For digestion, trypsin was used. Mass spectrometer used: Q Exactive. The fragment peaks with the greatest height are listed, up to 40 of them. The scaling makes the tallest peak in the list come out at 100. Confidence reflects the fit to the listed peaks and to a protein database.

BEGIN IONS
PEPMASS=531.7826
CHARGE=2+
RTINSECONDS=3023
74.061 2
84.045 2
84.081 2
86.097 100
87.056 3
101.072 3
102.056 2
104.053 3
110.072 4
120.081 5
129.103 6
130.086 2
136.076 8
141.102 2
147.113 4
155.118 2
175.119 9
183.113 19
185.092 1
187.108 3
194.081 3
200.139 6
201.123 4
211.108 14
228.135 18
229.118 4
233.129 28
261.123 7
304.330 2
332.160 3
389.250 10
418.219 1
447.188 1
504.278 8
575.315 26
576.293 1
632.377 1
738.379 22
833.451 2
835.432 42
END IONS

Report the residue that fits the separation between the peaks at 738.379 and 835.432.
Measured gap 97.053 versus residue mass 97.053: a match to proline (P).

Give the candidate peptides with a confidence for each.
LNPYADTLR - 0.99

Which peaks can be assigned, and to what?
[(74.06, "immonium T"), (86.10, "immonium L/I"), (87.06, "immonium N"), (136.08, "immonium Y"), (175.12, "y1"), (200.14, "a2"), (211.11, "b2-17"), (228.14, "b2"), (233.13, "internal-PY-28"), (261.12, "internal-PY"), (332.16, "internal-PYA"), (389.25, "y3"), (418.22, "y7(2+)"), (447.19, "internal-PYAD"), (504.28, "y4"), (575.32, "y5"), (738.38, "y6"), (835.43, "y7")]

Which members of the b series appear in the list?
b2.

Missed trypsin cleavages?
No, none.

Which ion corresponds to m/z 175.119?
The ion y1 accounts for m/z 175.119: the last residue (R), charge 1+.